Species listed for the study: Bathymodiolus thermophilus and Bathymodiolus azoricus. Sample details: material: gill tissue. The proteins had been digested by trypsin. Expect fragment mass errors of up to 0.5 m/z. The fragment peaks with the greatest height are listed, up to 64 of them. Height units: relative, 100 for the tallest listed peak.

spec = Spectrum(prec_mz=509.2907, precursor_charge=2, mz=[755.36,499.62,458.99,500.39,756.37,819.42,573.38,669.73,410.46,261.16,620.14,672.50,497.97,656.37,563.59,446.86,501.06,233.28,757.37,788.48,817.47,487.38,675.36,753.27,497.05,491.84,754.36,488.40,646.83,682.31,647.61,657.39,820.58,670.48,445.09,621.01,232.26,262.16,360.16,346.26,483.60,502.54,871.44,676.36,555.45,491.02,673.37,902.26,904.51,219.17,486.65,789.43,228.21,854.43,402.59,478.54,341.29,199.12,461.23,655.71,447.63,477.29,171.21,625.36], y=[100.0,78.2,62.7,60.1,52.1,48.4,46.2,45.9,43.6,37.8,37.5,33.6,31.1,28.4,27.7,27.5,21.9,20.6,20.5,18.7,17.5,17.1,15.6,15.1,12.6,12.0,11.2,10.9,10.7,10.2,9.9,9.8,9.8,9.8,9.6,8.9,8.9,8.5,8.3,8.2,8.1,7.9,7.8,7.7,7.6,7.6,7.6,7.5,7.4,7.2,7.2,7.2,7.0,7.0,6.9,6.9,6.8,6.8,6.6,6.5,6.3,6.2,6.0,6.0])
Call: TPFVNNVVK, probability 99%
Modified residues: none
Chemical formula: C47H76N12O13
Calculated monoisotopic mass: 1016.5655 Da
Neutral mass: 1016.567 Da
Stretches of unproven order: T1-P2, N5-V8
Assigned peaks:
| m/z | ion |
|---|---|
| 573.38 | y_5 |
| 672.50 | y_6 |
| 819.42 | y_7 |
| 410.46 | y_7^2 |
| 199.12 | b_2 |
| 346.26 | b_3 |
| 445.09 | b_4 |
| 871.44 | b_8 |
| 228.21 | y_2-18 |
| 656.37 | b_6-17 |
| 854.43 | b_8-17 |
| 171.21 | a_2 |
| 458.99 | y_8^2 or y_4 |
| 657.39 | b_6-17 iso1 |
| 820.58 | y_7 iso1 |